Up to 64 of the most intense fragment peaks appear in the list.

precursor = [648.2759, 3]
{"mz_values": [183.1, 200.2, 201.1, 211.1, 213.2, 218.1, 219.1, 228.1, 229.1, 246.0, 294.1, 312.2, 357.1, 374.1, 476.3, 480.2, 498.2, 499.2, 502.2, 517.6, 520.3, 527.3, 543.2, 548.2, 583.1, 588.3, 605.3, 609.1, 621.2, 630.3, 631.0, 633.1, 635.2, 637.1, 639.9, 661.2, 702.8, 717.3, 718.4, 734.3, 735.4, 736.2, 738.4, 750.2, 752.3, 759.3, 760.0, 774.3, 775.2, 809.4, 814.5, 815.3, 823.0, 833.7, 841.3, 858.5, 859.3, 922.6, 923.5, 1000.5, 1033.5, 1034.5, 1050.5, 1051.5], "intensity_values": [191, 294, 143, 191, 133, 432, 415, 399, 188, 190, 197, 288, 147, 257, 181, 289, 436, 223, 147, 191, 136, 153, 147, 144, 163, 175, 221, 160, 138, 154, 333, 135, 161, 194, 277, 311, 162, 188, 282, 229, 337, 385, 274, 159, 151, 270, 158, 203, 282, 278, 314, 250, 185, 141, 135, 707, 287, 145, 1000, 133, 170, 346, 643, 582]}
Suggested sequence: VQAQC[+57.0215]DC[+57.0215]C[+57.0215]FLYWHR, near certain
Share of listed intensity explained: 25%
Bonds covered: 9 of 13
Stretches of unproven order: C5-D6, C7-F9, H13-R14
Fragment ions: 858.5 = y12^2 | 498.2 = y3 | 228.1 = b2 | 661.2 = y4 | 200.2 = a2 | 480.2 = y3-H2O | 312.2 = y2 | 759.3 = y10^2 | 774.3 = y5 | 294.1 = y2-H2O or b5^2 | 211.1 = b2-NH3 | 823.0 = y11^2 | 922.6 = y13^2 | 621.2 = y8^2

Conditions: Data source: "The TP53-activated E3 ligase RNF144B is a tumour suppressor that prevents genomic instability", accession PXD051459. Organism of origin: Mus musculus. Experimental condition: material: oncogene-expressing (E1A, HRas G12V) mouse embryonic fibroblasts; genotype: Rnf144b knockdown (shRNA); medium: DMEM with 10% FBS. Peptides were generated by digestion with trypsin. Acquired on Orbitrap Eclipse with HCD. Fragments were measured at unit resolution, so match them within 0.5 m/z.